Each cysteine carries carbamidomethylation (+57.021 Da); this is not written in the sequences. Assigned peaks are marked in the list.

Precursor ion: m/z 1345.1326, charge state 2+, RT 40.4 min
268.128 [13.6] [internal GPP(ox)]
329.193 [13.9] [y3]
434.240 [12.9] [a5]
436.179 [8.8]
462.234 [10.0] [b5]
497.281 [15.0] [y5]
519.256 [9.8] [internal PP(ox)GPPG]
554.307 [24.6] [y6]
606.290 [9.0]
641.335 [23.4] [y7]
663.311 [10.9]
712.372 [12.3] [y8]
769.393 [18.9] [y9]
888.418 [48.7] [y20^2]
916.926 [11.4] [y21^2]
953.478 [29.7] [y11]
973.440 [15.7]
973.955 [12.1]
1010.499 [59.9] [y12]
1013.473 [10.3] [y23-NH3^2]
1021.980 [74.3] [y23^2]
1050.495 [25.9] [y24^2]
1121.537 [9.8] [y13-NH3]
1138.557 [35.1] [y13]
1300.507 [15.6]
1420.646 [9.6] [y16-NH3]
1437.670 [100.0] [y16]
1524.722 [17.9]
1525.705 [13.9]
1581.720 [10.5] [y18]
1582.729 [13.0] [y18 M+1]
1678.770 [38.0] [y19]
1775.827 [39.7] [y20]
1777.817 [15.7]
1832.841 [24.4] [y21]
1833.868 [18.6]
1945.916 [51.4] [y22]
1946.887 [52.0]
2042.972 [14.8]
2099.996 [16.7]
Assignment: GFSGLQGPP(ox)GPPGSP(ox)GEQGPSGASGPAGPR
Confidence in the match: favoured

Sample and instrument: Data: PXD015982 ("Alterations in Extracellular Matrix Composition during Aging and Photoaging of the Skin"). Species sampled: Homo sapiens. Sample conditions: material: skin, inner arm (sun-protected). The digestion used trypsin. Tandem mass spectra were obtained on LTQ Orbitrap Velos.